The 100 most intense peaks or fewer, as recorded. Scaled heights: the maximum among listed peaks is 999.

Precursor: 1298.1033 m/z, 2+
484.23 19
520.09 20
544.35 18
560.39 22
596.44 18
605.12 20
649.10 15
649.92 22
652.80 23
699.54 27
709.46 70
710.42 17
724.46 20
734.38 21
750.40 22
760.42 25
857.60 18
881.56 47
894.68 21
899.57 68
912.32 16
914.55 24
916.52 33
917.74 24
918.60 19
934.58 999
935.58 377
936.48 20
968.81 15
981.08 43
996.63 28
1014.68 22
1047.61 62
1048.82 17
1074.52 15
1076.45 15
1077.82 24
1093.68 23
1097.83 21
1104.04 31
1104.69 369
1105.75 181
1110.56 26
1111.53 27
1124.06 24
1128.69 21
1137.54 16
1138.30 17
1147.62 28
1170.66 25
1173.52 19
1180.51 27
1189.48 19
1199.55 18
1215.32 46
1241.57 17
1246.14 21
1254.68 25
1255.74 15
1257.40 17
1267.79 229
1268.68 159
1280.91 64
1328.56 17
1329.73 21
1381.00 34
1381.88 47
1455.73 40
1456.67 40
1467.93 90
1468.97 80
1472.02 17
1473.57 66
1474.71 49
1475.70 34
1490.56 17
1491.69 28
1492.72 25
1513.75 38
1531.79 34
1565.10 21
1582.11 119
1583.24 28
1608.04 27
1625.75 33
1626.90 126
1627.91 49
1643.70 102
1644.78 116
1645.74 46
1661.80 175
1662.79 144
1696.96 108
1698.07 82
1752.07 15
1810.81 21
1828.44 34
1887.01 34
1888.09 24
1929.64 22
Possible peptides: {"TSDSEFTMDNSLYGLPQGSAFSLK": "99%"}
PTMs: none
Formula: C113H171N27O41S
Calculated mass: 2594.1846 Da
Matched intensity: 69%
Backbone bonds with an ion: 10 of 23
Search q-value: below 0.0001
Protein match: Lipoteichoic acid synthase (ltaS, Q99VQ4)
Measured neutral mass: 2594.192 Da
Order taken from the database: T1-T7, P16-Q17, G18-K24
Peak assignments: 709.46 y7, 934.58 y9, 1047.61 y10, 1104.69 y11, 1267.79 y12, 1381.00 y13, 1467.93 y14, 1582.11 y15, 1696.96 y16, 914.55 y17 2+, 899.57 b8, 1491.69 b13, 1661.80 b15, 1887.01 b17, 916.52 y9-H2O, 750.40 b7-H2O, 881.56 b8-H2O, 1110.56 b10-H2O, 1111.53 b10-NH3, 1531.79 b14-NH3, 1643.70 b15-H2O, 1644.78 b15-NH3, 710.42 y7 13C, 935.58 y9 13C, 1105.75 y11 13C, 1268.68 y12 13C, 1468.97 y14 13C, 1492.72 b13 13C, 1583.24 y15 13C, 1645.74 b15-NH3 13C, 1662.79 b15 13C, 1698.07 y16 13C, 1888.09 b17 13C

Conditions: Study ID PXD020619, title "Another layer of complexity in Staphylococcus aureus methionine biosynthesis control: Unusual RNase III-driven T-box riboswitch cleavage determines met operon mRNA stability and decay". Organism: Staphylococcus aureus subsp. aureus str. Newman. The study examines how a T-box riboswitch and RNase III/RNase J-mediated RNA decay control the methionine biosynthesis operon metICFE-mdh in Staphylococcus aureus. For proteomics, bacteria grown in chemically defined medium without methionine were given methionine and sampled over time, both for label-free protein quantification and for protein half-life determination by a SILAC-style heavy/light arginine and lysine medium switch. The protein sample was treated with trypsin for digestion. Note that fragmentation was by CID. Fragments were measured at unit resolution, so match them within 0.5 m/z.